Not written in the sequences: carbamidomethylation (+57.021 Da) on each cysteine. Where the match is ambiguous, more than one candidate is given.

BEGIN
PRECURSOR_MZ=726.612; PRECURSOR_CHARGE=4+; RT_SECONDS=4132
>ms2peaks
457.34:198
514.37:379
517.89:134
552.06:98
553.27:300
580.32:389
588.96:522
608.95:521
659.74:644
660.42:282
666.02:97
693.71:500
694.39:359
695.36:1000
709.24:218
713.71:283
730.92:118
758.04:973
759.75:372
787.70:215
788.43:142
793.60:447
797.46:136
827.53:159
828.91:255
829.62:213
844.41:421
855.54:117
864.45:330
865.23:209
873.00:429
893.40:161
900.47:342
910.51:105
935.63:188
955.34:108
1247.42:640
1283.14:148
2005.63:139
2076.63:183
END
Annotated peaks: [(457.34, "y4"), (514.37, "y5 +G"), (827.53, "y8 +GQQ"), (955.34, "y10 +GA"), (552.06, "y11^2+ +F"), (580.32, "y12^2+ +G"), (608.95, "y13^2+ +G"), (758.04, "y17^2+"), (793.60, "y18^2+ +A"), (828.91, "y19^2+ +A"), (864.45, "y20^2+ +A"), (935.63, "y22^2+ +AA"), (517.89, "b13^2+"), (588.96, "b15^2+ +AA"), (659.74, "b17^2+ +AA"), (695.36, "b18^2+ +A"), (730.92, "b19^2+ +A"), (759.75, "b20^2+ +G"), (844.41, "b22^2+ +GL"), (873.00, "b23^2+ +G")]
Leading candidate: GPGQQGPGGLGGAAAAAAAGGLGGFGAGQQGPGQR
ID confidence: 0.90
PTMs: none
Chemical formula: C121H191N43O41
Cleavages seen: 14 of 34
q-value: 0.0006
Precursor neutral mass: 2902.419 Da
Residues the ladder does not order: G1-A13, G21-L22, G26-A27, G28-Q30, P32-R35

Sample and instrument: Species sampled: Nephila pilipes. Experimental condition: material: dragline silk. The protease used was trypsin. Spectra were acquired on LTQ Orbitrap. MS2 resolution: low (0.5 m/z tolerance).